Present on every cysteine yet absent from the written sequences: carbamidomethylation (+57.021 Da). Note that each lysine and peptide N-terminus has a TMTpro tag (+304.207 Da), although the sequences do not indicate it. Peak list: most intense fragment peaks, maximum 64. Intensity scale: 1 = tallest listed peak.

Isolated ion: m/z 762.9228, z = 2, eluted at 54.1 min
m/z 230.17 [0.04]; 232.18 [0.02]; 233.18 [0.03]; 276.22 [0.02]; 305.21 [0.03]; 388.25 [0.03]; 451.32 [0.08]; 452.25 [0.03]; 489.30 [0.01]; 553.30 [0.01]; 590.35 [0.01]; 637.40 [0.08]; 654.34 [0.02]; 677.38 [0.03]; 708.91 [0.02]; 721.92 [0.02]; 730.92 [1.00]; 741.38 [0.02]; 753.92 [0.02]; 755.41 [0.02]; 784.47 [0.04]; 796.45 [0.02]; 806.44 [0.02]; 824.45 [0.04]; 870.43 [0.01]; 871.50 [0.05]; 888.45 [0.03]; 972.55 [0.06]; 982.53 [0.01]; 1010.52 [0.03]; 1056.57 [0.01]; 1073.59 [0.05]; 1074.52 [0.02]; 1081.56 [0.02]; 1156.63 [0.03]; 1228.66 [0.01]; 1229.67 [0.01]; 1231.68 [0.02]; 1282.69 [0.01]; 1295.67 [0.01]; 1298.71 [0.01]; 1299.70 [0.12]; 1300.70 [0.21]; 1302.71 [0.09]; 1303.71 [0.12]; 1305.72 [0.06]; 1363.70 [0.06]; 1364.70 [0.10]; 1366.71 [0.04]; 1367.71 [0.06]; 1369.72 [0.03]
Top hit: M[Oxidation]TTSFWK
Assignment confidence: very strong, 99%
Could also be: none in contention
Mods: oxidation on M1
Molecular formula: C58[13C]14H111N11[15N]4O18S
Calculated monoisotopic mass: 1523.8303 Da
Error: +0.5 ppm
Cleavages seen: 6 of 6
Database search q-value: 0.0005
Protein match: Large ribosomal subunit protein bL35m (Mrpl35, Q9CQL6)
Protein positions: 161-167
Protein's organism: Mus musculus
Neutral mass: 1523.831 Da
What each peak is:
intact tag	305.21
y1	451.32
b1	452.25
b2-CH4SO	489.30
b2	553.30
b3-CH4SO	590.35
y2	637.40
b3	654.34
b4-CH4SO	677.38
p-CH4SO²⁺	730.92
b4	741.38
p-H2O²⁺	753.92
y3	784.47
b5-CH4SO	824.45
b5-H2O	870.43
y4	871.50
b5	888.45
y5	972.55
b6-CH4SO	1010.52
y6-NH3	1056.57
y6	1073.59
b6	1074.52

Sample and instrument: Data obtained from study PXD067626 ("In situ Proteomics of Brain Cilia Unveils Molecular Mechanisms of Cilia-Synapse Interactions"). The sample originates from Mus musculus. The sample: extract: streptavidin-enriched biotinylated proteins; fraction: fraction 10. Protease used: trypsin. These are HCD spectra.